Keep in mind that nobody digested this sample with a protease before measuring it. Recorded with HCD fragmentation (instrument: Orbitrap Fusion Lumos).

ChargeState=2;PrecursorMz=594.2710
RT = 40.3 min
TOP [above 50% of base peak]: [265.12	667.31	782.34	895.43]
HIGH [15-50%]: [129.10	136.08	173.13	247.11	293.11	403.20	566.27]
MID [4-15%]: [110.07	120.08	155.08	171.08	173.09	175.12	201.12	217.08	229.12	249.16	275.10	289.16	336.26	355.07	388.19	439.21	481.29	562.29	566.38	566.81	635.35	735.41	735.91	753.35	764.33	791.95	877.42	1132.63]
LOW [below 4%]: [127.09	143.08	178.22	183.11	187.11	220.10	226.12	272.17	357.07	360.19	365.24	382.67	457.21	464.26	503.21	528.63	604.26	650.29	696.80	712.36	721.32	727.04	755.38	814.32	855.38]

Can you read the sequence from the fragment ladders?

Precursor record: m/z 594.2710 | charge 2+ | neutral mass 1186.527 Da.

Series: y; read from: C-terminus; start: water plus a proton (19.018):
y1 175.12: +156.10 = R
y2 289.16: +114.04 = N
y3 403.20: +114.04 = N
y4 566.27: +163.07 = Y
y5 667.31: +101.04 = T
y6 782.34: +115.03 = D
y7 895.43: +113.09 = L/I
From the final y ion to the full peptide (MH+): 292.10 = perhaps E + Y (order unknown)

Reading, N- to C-terminus: [292.10]LDTYNNR (unresolved stretches are given as masses). L stands for leucine or isoleucine, which have the same mass.

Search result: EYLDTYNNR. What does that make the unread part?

292.10: EY, 292.106 by calculation
Its calculated mass is 1186.525 Da, and the precursor gives 1186.527.

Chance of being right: 99%
Fragment assignments: 136.08 [Y immonium]; 175.12 [y1]; 201.12 [int. LD-CO]; 217.08 [int. DT]; 229.12 [int. LD]; 265.12 [a2]; 275.10 [b2-H2O]; 289.16 [y2]; 293.11 [b2]; 382.67 [y6-H2O++]; 388.19 [b3-H2O]; 403.20 [y3]; 439.21 [y7-H2O++]; 503.21 [b4-H2O]; 566.27 [y4]; 604.26 [b5-H2O]; 650.29 [y5-NH3]; 667.31 [y5]; 764.33 [y6-H2O]; 782.34 [y6]; 877.42 [y7-H2O]; 895.43 [y7]